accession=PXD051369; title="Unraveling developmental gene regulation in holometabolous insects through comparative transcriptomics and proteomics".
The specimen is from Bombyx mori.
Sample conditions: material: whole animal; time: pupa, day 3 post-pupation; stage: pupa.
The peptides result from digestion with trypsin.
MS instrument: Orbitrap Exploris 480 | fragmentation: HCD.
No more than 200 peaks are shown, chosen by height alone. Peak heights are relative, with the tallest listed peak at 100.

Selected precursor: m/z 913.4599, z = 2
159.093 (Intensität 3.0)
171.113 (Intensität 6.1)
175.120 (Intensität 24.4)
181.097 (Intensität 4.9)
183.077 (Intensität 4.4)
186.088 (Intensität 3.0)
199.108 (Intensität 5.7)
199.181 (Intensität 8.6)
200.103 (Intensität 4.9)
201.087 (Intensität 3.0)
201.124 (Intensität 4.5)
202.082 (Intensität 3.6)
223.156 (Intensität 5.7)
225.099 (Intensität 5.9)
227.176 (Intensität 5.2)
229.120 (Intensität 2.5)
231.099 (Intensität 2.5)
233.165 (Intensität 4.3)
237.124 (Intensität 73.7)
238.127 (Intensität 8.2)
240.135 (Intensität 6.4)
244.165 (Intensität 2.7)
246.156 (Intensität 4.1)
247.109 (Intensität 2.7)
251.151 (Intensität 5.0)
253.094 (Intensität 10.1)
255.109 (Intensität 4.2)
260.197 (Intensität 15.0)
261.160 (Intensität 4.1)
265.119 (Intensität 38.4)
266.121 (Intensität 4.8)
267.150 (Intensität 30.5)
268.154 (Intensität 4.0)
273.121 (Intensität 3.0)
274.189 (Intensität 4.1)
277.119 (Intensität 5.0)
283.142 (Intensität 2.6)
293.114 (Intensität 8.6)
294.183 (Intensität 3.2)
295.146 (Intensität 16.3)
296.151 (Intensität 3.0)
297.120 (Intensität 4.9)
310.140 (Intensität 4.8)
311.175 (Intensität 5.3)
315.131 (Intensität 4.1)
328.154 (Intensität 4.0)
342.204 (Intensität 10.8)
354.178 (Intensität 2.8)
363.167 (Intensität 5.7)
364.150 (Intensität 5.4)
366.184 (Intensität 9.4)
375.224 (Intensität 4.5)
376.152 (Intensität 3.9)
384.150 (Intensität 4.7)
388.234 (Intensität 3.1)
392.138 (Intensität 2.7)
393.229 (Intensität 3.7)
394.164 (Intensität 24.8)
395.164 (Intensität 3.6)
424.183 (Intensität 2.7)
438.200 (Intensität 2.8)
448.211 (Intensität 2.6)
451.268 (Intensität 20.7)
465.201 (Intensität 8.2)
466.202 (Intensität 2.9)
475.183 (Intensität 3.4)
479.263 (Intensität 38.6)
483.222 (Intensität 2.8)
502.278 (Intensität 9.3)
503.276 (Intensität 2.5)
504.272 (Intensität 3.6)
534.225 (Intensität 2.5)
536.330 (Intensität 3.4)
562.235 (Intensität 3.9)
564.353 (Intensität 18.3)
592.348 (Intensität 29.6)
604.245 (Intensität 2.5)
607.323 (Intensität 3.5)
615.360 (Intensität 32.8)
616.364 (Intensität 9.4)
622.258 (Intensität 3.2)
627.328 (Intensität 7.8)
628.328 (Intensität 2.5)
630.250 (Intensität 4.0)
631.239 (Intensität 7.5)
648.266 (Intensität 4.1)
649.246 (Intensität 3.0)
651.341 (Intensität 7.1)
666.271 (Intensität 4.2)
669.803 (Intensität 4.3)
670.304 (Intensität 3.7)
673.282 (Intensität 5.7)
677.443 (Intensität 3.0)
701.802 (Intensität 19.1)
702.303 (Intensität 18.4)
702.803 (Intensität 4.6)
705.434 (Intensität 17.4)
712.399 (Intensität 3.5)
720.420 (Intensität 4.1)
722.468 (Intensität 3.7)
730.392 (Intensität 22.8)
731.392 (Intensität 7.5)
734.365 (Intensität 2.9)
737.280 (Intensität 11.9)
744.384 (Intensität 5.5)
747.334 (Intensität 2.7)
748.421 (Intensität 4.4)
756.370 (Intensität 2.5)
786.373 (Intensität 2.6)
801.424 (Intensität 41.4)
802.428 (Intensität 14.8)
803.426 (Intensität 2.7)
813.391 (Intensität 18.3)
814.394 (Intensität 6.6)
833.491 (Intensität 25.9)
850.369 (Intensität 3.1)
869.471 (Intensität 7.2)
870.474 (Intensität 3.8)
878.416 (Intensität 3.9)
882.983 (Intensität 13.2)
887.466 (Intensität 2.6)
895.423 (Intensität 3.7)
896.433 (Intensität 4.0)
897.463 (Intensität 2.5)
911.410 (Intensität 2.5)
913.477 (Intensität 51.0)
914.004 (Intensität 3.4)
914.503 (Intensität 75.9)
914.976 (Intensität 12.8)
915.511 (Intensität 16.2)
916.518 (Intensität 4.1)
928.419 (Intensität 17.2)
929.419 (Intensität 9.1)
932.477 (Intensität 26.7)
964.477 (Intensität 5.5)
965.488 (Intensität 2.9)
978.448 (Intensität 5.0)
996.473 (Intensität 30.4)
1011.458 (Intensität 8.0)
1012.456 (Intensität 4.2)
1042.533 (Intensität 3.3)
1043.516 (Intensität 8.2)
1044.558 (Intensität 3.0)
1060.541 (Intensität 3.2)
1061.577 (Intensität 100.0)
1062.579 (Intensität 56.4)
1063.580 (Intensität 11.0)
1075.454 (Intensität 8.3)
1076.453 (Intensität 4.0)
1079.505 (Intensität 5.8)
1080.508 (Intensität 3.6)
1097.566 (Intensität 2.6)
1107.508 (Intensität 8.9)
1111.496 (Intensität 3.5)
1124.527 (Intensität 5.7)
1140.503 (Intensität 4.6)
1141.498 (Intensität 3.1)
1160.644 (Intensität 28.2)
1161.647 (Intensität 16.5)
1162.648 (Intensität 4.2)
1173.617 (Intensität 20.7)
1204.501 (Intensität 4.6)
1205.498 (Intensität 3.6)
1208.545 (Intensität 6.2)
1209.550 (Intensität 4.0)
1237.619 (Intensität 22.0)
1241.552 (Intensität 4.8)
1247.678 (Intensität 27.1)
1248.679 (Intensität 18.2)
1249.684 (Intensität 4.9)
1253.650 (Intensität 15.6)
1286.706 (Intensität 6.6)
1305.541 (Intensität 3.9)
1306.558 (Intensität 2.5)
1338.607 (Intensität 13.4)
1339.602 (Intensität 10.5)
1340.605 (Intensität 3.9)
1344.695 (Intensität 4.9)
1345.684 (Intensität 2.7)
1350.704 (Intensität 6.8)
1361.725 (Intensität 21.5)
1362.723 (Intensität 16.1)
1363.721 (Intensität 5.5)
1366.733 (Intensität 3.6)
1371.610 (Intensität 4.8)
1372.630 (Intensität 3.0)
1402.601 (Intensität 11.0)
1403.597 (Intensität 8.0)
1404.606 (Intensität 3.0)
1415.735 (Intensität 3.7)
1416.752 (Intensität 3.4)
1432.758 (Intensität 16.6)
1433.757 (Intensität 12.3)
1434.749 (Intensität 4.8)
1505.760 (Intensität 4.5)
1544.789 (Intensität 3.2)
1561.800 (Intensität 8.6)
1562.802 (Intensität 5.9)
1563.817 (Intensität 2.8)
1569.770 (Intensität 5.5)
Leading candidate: TYEANSVFLADINNVR (very high)
Mods: none; Molecular formula: C80H124N22O27; Mass error: +2.5 ppm; Matched intensity: 40%; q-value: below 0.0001; Order taken from the database: T1-Y2, F8-L9
Fragment ions: y1 = 175.120, a2 = 237.124, a2 isotope = 238.127, b2-H2O = 247.109, int(ANS-H2O) = 255.109, b2 = 265.119, b2 isotope = 266.121, int(ANS) = 273.121, y2 = 274.189, int(EAN-H2O) = 297.120, int(EAN) = 315.131, int(YEA) = 364.150, b3-H2O = 376.152, y3 = 388.234, b3 = 394.164, b3 isotope = 395.164, b4 = 465.201, b4 isotope = 466.202, y4 = 502.278, y5 = 615.360, y5 isotope = 616.364, b6-H2O = 648.266, b6-NH3 = 649.246, b6 = 666.271, y6 = 730.392, y6 isotope = 731.392, b7-H2O = 747.334, y7 = 801.424, y7 isotope = 802.428, y7 2nd isotope = 803.426, y9-NH3 = 1044.558, y9 = 1061.577, y9 isotope = 1062.579, y9 2nd isotope = 1063.580, b10-NH3 = 1079.505, b10-NH3 isotope = 1080.508, y10 = 1160.644, y10 isotope = 1161.647, y10 2nd isotope = 1162.648, y11 = 1247.678, y11 isotope = 1248.679, y11 2nd isotope = 1249.684, y12-NH3 = 1344.695, y12 = 1361.725, y12 isotope = 1362.723, y12 2nd isotope = 1363.721, y13-NH3 = 1415.735, y13 = 1432.758, y13 isotope = 1433.757, y13 2nd isotope = 1434.749, y14-NH3 = 1544.789, y14 = 1561.800, y14 isotope = 1562.802, y14 2nd isotope = 1563.817